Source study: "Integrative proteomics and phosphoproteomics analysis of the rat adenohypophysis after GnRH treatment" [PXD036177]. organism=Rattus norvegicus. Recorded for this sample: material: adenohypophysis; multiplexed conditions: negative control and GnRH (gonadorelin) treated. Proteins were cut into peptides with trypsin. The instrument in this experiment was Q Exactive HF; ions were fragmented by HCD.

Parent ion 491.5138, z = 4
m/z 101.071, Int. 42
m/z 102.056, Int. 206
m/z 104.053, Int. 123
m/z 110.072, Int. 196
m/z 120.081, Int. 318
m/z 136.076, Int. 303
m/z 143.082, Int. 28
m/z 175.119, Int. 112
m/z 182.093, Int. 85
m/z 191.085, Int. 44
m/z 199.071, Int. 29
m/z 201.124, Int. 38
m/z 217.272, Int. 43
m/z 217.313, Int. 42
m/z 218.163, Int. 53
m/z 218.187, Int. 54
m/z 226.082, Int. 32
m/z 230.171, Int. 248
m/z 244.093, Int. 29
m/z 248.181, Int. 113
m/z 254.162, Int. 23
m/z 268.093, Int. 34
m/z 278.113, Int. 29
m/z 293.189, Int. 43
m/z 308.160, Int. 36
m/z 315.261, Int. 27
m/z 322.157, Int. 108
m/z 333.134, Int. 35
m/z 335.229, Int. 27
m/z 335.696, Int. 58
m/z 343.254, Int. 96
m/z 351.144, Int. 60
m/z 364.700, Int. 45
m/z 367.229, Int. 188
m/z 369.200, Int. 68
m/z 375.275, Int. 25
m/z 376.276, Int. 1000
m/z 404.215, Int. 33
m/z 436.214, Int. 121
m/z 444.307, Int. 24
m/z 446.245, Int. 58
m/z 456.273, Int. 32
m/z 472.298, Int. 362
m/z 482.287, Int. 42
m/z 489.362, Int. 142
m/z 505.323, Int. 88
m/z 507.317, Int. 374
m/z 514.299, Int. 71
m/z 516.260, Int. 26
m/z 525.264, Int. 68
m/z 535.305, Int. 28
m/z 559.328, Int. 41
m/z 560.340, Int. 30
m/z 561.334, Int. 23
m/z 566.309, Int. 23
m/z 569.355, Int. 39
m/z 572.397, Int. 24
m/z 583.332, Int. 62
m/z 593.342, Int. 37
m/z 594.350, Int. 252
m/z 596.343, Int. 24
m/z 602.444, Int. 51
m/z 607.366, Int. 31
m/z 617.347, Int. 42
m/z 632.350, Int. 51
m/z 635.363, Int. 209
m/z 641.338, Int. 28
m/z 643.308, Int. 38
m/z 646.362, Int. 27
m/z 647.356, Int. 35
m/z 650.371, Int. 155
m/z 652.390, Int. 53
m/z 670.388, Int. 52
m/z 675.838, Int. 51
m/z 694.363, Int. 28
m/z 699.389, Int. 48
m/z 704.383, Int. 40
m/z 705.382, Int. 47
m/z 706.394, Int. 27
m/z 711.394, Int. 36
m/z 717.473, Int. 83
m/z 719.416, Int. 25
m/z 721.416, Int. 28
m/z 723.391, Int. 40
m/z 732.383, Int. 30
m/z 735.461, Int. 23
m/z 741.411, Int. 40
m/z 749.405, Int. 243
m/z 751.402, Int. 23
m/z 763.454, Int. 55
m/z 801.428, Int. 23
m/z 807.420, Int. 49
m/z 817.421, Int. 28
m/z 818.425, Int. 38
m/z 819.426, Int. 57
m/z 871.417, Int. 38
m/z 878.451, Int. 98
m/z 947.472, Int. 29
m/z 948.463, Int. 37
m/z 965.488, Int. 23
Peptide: [+229.1629]-HFVGM[+15.9949]LPEK[+229.1629]DC[+57.0215]R
Match confidence: high
Chemical formula: C80[13C]8H141N21[15N]2O23S2; Theoretical neutral mass: 1962.0221 Da; Precursor error: +2.0 ppm; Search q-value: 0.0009; Measured neutral mass: 1962.026 Da; Order taken from the database: L6-E8, K9-C11
Peak assignments: 102.056 = E immonium, 104.053 = M immonium, 110.072 = H immonium, 120.081 = F immonium, 175.119 = y1, 230.171 = whole tag, 335.696 = b4^2, 367.229 = b1, 404.215 = y4^2, 514.299 = b2, 670.388 = b4, 675.838 = y9^2, 807.420 = y4, 817.421 = b5